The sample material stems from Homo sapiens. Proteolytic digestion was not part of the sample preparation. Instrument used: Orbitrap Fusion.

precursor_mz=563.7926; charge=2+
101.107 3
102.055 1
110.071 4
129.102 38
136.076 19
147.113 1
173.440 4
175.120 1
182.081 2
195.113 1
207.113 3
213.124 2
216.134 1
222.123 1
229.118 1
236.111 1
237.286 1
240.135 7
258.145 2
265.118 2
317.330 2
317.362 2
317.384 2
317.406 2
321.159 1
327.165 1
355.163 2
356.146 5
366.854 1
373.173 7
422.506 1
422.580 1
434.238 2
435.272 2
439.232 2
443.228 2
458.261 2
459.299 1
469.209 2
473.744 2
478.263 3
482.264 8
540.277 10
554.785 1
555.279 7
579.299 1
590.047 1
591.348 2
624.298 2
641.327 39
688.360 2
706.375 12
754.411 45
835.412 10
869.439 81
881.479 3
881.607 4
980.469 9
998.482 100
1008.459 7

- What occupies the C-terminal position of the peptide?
  Residue: tyrosine (Y).

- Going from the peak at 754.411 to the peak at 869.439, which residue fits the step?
  The interval measures 115.028 and matches aspartate (D), residue mass 115.027.

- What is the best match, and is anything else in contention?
  KEDITTTRY
ID confidence: secure

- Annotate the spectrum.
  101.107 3 a1
102.055 1 immonium E
110.071 4 ?
129.102 38 ?
136.076 19 immonium Y
147.113 1 ?
173.440 4 ?
175.120 1 ?
182.081 2 y1
195.113 1 ?
207.113 3 ?
213.124 2 ?
216.134 1 ?
222.123 1 ?
229.118 1 internal-DI
236.111 1 ?
237.286 1 ?
240.135 7 b2-H2O
258.145 2 b2
265.118 2 ?
317.330 2 ?
317.362 2 ?
317.384 2 ?
317.406 2 ?
321.159 1 y2-NH3
327.165 1 ?
355.163 2 b3-H2O
356.146 5 b3-NH3
366.854 1 ?
373.173 7 b3
422.506 1 ?
422.580 1 ?
434.238 2 ?
435.272 2 ?
439.232 2 y3
443.228 2 ?
458.261 2 ?
459.299 1 ?
469.209 2 ?
473.744 2 ?
478.263 3 ?
482.264 8 ?
540.277 10 y4
554.785 1 p-H2O++
555.279 7 p-NH3++
579.299 1 ?
590.047 1 ?
591.348 2 ?
624.298 2 y5-NH3
641.327 39 y5
688.360 2 ?
706.375 12 ?
754.411 45 y6
835.412 10 ?
869.439 81 y7
881.479 3 ?
881.607 4 ?
980.469 9 y8-H2O
998.482 100 y8
1008.459 7 ?